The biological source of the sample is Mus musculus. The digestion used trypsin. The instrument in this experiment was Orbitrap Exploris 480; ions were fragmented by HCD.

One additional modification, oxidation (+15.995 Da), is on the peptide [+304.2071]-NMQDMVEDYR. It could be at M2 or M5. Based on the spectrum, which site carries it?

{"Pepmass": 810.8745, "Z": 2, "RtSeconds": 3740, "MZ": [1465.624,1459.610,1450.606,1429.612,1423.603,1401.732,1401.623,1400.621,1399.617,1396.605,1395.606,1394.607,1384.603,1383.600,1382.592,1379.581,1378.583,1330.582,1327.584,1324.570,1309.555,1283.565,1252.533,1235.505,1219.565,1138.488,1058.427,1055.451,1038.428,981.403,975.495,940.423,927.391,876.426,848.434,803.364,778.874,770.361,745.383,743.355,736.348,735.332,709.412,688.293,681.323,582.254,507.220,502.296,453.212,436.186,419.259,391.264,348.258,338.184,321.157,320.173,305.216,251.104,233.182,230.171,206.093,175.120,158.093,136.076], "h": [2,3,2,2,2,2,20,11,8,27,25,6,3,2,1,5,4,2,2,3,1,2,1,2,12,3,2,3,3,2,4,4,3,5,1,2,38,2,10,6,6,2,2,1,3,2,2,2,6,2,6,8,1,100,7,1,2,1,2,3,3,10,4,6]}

On the basis of y7 at 927.391 and y8 at 1055.451, the site that fits is M2, not M5. The modification is assigned to M2: [+304.2071]-NM[+15.9949]QDMVEDYR.

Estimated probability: 99%
Peaks accounted for: imm. Y at 136.076, y1-NH3 at 158.093, y1 at 175.120, intact tag at 305.216, y2-H2O at 320.173, y2-NH3 at 321.157, y2 at 338.184, a1 at 391.264, b1 at 419.259, y3-NH3 at 436.186, y3 at 453.212, b2-CH4SO at 502.296, y4 at 582.254, y5 at 681.323, b4-CH4SO at 745.383, parent-CH4SO^2 at 778.874, b5-CH4SO at 876.426, y7 at 927.391, b5 at 940.423, b6-CH4SO at 975.495, y8-NH3 at 1038.428, y8 at 1055.451, y9-CH4SO at 1138.488, b8-CH4SO at 1219.565, b8 at 1283.565, b9-NH3 at 1429.612